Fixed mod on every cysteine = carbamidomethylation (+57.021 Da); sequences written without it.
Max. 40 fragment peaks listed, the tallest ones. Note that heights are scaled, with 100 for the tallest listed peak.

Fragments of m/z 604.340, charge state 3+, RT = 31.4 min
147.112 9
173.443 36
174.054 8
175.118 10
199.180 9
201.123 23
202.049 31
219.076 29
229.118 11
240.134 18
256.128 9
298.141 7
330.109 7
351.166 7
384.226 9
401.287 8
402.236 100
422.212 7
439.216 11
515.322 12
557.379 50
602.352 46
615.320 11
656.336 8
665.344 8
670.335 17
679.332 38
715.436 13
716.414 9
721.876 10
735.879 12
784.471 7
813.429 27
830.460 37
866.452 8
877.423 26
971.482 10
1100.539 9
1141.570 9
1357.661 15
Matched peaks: y1+ (175.118), y3+ (401.287), y5+ (557.379), b13++ (656.336), b11+ (1141.570)
Peptide: KLLDQGQAGDN[+0.9840]IGVLLR (confidence 20%); KLLDQGQ[+0.9840]AGDNIGVLLR (confidence 10%); KLLDQ[+0.9840]GQAGDNIGVLLR (confidence 5%)
Localization is not certain.
Measured neutral mass: 1809.998 Da

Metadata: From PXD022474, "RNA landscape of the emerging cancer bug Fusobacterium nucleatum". The biological source of the sample is Fusobacterium nucleatum subsp. nucleatum ATCC 23726. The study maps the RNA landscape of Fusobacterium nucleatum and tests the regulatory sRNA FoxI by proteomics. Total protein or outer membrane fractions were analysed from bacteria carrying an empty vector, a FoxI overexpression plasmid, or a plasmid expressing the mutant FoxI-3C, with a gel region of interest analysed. Recorded for this sample: strain: ATCC 23726. The digest was prepared with trypsin. How were the spectra acquired? On Orbitrap Fusion, using HCD.